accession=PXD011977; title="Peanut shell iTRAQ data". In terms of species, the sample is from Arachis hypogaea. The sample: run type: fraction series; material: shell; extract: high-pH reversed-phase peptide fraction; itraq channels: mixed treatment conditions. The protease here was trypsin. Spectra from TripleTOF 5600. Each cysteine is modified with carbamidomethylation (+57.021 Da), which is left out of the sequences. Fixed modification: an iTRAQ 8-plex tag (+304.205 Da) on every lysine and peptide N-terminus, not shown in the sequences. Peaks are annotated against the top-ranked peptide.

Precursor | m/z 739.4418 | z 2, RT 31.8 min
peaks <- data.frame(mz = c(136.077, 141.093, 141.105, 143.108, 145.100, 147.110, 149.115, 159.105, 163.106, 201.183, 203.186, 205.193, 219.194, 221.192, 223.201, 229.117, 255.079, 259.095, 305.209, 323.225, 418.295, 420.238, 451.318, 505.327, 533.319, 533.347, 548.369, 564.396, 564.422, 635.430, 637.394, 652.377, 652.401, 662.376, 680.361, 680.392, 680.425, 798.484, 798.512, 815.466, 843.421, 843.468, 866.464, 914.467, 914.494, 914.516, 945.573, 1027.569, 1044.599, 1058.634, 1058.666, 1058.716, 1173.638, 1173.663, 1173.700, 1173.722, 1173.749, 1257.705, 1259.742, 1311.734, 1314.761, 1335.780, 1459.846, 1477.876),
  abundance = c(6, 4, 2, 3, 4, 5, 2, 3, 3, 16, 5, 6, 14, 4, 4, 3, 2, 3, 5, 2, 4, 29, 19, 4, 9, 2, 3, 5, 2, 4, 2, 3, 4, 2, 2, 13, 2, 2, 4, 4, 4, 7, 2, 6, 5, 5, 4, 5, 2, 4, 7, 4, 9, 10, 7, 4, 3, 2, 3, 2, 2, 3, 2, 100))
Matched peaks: y1 (451.318); y2 (564.396); y3 (635.430); y4 (798.512); y5 (945.573); y6 (1058.666); b1 (420.238); b2 (533.319); b3 (680.392); b4 (843.468); b5 (914.494); b6 (1027.569); b3-H2O (662.376); a2 (505.327); a3 (652.401); a4 (815.466); imm. Y (136.077)
Shortlist:
1. DLFYALK | secure
Chemical formula: C57[13C]14H112N14[15N]2O17; Calculated mass: 1476.8802 Da; Precursor error: -7.5 ppm; Cleavages seen: 6 of 6; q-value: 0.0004; Precursor neutral mass: 1476.869 Da; Order taken from the database: none